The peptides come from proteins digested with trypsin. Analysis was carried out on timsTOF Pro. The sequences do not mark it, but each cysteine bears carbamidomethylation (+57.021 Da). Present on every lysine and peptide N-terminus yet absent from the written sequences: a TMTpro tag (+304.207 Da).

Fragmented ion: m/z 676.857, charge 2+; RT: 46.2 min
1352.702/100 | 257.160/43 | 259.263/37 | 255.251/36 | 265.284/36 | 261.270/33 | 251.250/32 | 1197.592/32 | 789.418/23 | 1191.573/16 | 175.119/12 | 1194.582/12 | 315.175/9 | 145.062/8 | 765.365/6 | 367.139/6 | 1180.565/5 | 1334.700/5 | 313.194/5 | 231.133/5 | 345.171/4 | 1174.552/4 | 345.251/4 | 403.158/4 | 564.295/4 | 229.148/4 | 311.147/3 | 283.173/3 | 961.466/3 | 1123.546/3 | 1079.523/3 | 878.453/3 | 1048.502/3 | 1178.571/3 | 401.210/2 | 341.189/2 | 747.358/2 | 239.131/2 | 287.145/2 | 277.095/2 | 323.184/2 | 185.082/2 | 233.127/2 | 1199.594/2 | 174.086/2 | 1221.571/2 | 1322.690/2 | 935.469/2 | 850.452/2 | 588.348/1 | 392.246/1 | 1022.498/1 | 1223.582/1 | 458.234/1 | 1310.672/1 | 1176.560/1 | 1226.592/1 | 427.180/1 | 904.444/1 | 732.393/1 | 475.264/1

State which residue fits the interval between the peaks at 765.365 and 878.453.
A gap of 113.088 fits leucine or isoleucine (L/I), residue mass 113.084.

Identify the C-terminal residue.
R, that is, arginine.

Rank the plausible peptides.
SGDGGSLGSGVR
Probability correct: 99%

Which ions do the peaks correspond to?
175.119 y1 | 257.160 y2-17 | 392.246 b1 | 401.210 y4-17 | 458.234 y5-17 | 475.264 y5 | 564.295 b3 | 588.348 y6 | 732.393 y8 | 747.358 b6-18 | 765.365 b6 | 789.418 y9 | 850.452 a7 | 878.453 b7 | 904.444 y10 | 935.469 b8 | 961.466 y11 | 1022.498 b9 | 1079.523 b10 | 1352.702 p

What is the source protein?
Protein CDV3 homolog isoform X5 (Cdv3, A0A9J7G167), residues 58 to 69.